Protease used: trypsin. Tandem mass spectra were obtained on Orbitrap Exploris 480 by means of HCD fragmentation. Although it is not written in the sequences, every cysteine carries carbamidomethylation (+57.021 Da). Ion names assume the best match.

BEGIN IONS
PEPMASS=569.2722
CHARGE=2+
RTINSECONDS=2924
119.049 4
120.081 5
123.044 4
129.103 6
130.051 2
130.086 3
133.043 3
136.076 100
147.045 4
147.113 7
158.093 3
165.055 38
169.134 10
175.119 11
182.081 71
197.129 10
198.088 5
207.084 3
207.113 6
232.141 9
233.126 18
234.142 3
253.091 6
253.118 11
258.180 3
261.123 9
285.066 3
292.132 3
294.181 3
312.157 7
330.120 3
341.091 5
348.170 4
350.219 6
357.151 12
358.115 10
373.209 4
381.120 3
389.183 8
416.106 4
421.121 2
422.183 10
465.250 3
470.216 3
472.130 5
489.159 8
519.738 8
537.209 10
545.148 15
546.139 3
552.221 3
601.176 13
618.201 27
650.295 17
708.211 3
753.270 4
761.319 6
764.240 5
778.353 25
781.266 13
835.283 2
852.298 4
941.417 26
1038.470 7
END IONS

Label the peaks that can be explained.
175.119 is y1 +R, 422.183 is y3 +SC, 537.209 is y4 +D, 650.295 is y5 +I, 778.353 is y6 +Q, 941.417 is y7 +Y, 1038.470 is y8 +P, 519.738 is y8^2, 197.129 is b2 +VP, 158.093 is y1-NH3, 761.319 is y6-NH3, 169.134 is a2, 389.183 is int. PYQ, 133.043 is imm. C(cam), 136.076 is imm. Y

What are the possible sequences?
VPYQIDSCR, confident

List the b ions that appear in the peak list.
b2.

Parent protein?
Fasciclin-3 (A0A8R2R7V3), residues 71 to 79 (shared; other genes: 10).

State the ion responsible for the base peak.
The annotation at m/z 136.076 is imm. Y, which stands for the immonium ion of tyrosine.